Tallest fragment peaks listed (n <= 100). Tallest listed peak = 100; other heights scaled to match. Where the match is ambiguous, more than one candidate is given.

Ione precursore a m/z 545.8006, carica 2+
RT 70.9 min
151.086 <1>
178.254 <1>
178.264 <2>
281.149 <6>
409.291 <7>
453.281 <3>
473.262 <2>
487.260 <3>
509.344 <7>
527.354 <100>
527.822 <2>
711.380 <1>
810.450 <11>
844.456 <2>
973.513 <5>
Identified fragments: 281.15 y2+ +YV, 844.46 y7+, 711.38 b6+, 810.45 b7+ +V, 973.51 b8+ +Y, 487.26 b8++
Peptide matches:
#1 VFDIHVVYV (near certain)
Molecular formula: C54H79N11O13 | Calculated mass: 1089.5859 Da | Bond coverage: 4 of 8 | Neutral mass: 1089.587 Da

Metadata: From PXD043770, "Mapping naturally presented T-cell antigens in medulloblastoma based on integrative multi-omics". The material is from Homo sapiens. Experimental condition: material: brain tumor tissue; clinical group: medulloblastoma; extract: HLA class I immunoprecipitation (W6/32). Digestion protocol: none (no protease). Spectra were acquired by CID fragmentation; the instrument was Orbitrap Fusion Lumos.